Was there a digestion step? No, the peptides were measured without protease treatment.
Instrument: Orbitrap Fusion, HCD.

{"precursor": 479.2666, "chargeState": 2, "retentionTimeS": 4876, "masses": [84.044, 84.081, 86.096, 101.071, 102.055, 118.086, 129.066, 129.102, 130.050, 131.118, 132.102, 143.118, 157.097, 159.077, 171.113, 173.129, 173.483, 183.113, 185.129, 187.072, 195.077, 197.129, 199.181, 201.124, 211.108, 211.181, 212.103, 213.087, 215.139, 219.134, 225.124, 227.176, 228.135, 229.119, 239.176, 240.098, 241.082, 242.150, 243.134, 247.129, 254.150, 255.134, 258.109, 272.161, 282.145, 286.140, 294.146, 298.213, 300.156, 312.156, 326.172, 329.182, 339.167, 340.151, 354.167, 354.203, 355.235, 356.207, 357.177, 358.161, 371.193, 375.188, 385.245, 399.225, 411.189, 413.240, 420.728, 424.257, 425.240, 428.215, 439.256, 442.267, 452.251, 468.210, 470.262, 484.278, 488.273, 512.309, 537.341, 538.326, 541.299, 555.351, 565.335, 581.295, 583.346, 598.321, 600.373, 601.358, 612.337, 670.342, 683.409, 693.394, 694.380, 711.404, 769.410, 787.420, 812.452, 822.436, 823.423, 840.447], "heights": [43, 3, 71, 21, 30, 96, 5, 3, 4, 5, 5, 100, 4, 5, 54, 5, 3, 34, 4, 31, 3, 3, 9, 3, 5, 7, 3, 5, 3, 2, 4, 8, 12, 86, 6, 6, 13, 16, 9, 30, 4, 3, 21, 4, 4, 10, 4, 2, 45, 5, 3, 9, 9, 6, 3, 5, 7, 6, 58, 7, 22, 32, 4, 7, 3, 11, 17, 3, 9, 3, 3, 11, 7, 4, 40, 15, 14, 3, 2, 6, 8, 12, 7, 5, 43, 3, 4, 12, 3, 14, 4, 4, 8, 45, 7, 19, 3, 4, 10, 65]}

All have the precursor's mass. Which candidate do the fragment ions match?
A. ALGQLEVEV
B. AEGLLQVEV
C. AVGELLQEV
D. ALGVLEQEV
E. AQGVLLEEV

C

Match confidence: 99%
Explained peaks: y1 (118.086) | y2 (247.129) | y3 (375.188) | y4 (488.273) | y5 (601.358) | y7 (787.420) | b2 (171.113) | b3 (228.135) | b4 (357.177) | b5 (470.262) | b6 (583.346) | b7 (711.404) | b8 (840.447) | y2-H2O (229.119) | y3-NH3 (358.161) | y7-H2O (769.410) | b4-H2O (339.167) | b5-H2O (452.251) | b6-H2O (565.335) | b7-H2O (693.394) | b7-NH3 (694.380) | b8-H2O (822.436) | b8-NH3 (823.423) | a2 (143.118) | a4 (329.182) | a5 (442.267) | a6 (555.351) | a7 (683.409) | a8 (812.452) | internal VG-CO (129.102) | internal VG (157.097) | internal GE-CO (159.077) | internal GE (187.072) | internal LL-CO (199.181) | internal EL-CO (215.139) | internal EL-H2O (225.124) | internal LL (227.176) | internal QE-H2O (240.098) | internal LQ (242.150) | internal EL (243.134) | internal QE (258.109) | internal GEL-H2O (282.145) | internal VGE (286.140) | internal GEL (300.156) | internal LLQ (355.235) | internal LQE (371.193) | internal VGEL (399.225) | internal GELL (413.240) | internal ELLQ (484.278) | E-H2O immonium (84.044) | L/I immonium (86.096) | Q immonium (101.071) | E immonium (102.055)